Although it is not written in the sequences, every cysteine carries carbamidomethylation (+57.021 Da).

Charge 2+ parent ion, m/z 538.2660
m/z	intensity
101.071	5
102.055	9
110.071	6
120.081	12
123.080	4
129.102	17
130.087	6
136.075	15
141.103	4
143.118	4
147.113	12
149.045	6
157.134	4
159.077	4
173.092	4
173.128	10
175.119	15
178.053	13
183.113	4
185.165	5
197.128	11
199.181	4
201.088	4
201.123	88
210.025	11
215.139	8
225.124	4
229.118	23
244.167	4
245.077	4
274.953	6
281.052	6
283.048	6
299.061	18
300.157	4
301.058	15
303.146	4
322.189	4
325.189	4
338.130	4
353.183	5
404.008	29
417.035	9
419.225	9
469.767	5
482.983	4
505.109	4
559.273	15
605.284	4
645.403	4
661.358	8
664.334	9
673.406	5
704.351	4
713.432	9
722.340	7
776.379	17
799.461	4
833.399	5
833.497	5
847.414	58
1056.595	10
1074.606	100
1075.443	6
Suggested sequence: DIADELSGQK 99%
PTMs: none
Molecular formula: C44H74N12O19
Calculated mass: 1074.5193 Da
Explained intensity: 35%
Precursor neutral mass: 1074.517 Da
Order not shown by the fragments: D1-I2, E5-L6, S7-Q9
Fragment ions: 101.071 [imm. Q]; 102.055 [imm. E]; 129.102 [y1-H2O]; 130.087 [y1-NH3]; 147.113 [y1]; 201.123 [a2]; 229.118 [b2]; 300.157 [b3]; 419.225 [y4]; 661.358 [y6]; 776.379 [y7]; 847.414 [y8]

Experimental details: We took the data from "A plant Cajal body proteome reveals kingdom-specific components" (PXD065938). Source species: Nicotiana benthamiana. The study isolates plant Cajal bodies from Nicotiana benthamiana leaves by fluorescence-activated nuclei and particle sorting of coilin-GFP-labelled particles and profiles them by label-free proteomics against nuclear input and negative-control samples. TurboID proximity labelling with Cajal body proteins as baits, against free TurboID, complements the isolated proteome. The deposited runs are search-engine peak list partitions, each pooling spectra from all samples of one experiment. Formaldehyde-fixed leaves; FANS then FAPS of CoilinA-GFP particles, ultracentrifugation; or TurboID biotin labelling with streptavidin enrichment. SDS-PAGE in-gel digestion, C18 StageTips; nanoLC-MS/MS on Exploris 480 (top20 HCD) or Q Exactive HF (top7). Experimental condition: material: leaf nuclear fractions and isolated Cajal bodies; extract: fluorescence-activated sorted nuclei and particles, crosslink reversed; method: label-free, Orbitrap Exploris 480, top20 HCD; pooled peak list. Proteolytic enzyme: trypsin. Fragment peaks have been charge-reduced to 1+ wherever their charge could be determined.